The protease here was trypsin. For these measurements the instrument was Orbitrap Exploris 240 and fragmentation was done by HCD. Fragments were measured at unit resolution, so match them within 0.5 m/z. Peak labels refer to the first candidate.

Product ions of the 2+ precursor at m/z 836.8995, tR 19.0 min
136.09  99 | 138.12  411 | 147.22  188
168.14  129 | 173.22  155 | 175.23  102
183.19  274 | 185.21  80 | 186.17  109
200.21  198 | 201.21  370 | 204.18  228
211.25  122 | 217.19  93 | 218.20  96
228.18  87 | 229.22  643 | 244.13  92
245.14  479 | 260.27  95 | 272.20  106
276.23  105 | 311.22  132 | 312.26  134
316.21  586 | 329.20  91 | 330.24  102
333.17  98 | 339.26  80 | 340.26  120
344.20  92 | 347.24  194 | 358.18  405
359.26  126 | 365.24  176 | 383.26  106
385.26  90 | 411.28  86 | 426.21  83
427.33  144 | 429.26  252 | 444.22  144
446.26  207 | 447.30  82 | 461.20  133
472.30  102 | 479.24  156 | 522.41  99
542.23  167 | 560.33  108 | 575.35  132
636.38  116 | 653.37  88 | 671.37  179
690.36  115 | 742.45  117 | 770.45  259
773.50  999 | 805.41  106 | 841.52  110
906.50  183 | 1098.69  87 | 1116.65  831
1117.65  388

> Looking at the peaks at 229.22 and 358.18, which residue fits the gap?
The match is glutamate (E): gap 128.96, residue mass 129.04.

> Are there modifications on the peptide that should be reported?
None.

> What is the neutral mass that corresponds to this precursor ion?
It is 1671.784 Da, since (m/z − 1.00728) × 2 gives that value.

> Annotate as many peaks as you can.
147.22: y1 +K
276.23: y2 +E
347.24: y3 +A
446.26: y4 +V
575.35: y5 +E
690.36: y6 +D
805.41: y7 +D
906.50: y8 +T
1116.65: y10 +PL
229.22: b2 +ID
358.18: b3 +E
429.26: b4 +A
211.25: b2-H2O
340.26: b3-H2O
411.28: b4-H2O
636.38: b6-H2O
201.21: a2
330.24: a3 or y3-NH3
1098.69: b10 or y10-H2O
359.26: b3 isotope
447.30: y4 isotope
1117.65: y10 isotope

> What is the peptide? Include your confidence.
IDEAQPLTDDEVAEK
Match probability: 0.99
Competing matches: none

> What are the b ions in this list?
b2, b3 and b4.

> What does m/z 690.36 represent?
That peak, m/z 690.36, is y6: the last 6 residues (DEVAEK), charge 1+.